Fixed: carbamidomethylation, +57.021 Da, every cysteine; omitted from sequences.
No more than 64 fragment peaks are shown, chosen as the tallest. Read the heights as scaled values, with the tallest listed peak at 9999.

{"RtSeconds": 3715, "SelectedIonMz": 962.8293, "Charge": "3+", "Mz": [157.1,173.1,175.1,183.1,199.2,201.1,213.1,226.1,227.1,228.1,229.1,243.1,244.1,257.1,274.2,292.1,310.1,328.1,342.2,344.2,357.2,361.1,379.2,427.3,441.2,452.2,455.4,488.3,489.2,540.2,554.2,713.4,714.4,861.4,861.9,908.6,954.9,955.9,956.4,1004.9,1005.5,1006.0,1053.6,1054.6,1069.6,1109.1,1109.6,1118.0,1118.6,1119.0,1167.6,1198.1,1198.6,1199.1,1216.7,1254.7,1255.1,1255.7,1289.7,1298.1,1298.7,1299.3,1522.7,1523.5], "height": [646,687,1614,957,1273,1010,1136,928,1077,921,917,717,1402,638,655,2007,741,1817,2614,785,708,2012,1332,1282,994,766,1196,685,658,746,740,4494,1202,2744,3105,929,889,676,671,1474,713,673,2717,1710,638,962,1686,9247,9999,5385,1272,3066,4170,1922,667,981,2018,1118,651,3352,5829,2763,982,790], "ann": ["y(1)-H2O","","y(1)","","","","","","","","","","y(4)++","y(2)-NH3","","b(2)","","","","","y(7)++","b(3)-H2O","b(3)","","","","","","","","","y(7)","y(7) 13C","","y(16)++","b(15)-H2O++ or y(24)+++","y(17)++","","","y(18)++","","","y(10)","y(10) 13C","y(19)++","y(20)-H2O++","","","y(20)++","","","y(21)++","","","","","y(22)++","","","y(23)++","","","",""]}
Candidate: YKSLCPETWPTWAGRPQDGVAVLVR 0.99
Modified residues: only the fixed ones
Formula: C131H200N36O36S
Monoisotopic mass: 2885.4647 Da
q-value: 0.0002
Organism: Homo sapiens
Observed mass: 2885.466 Da
Order not fixed by the main ion series: Y1-K2, P10-R15, P16-D18, G19-A21, V22-V24

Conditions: Organism of origin: Homo sapiens. Digestion was done with trypsin. Fragmentation by HCD; spectra measured on Orbitrap Fusion Lumos. Fragment tolerance: 0.5 m/z.